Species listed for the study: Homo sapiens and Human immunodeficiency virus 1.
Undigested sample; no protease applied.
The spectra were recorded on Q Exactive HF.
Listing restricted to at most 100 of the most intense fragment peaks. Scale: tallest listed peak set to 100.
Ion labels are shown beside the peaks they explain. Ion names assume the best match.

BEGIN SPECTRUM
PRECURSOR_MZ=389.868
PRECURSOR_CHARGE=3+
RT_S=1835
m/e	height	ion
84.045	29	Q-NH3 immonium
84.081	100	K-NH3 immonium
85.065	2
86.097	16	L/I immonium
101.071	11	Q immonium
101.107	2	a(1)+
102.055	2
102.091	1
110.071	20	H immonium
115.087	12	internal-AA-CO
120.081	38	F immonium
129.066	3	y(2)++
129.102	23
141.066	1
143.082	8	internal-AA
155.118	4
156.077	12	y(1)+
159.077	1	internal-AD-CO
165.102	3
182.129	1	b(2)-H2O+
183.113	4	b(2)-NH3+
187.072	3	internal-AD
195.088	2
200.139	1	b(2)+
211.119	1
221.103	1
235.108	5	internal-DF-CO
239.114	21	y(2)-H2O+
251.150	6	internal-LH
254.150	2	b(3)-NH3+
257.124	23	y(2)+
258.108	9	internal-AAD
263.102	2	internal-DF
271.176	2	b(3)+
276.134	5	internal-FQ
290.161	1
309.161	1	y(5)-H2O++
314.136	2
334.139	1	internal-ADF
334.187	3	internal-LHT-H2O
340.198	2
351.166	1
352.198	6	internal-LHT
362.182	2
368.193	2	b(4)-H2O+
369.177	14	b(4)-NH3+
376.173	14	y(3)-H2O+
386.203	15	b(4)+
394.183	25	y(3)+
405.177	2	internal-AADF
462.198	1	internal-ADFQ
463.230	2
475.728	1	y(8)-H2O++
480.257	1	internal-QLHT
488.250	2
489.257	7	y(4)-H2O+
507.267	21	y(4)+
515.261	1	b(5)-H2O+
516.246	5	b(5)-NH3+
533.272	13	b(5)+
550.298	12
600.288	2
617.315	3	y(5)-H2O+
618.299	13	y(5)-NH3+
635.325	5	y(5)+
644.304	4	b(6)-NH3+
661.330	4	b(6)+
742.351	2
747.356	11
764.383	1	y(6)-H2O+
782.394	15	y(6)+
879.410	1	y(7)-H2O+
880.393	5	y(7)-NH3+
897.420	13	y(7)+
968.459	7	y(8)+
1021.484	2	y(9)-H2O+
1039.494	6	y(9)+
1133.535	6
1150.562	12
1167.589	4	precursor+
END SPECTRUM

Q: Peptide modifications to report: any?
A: No.

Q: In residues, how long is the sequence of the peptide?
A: It has 10 residues.

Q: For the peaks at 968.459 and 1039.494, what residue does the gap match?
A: Gap 71.035: alanine (A), residue mass 71.037.

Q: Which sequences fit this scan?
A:
- KAADFQLHTH	99%

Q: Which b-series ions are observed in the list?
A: b2, b3, b4, b5 and b6.

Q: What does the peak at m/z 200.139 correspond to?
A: That peak, m/z 200.139, is b(2)+: the first 2 residues (KA), charge 1+.

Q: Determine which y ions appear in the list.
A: y1, y2, y3, y4, y5, y6, y7, y8 and y9.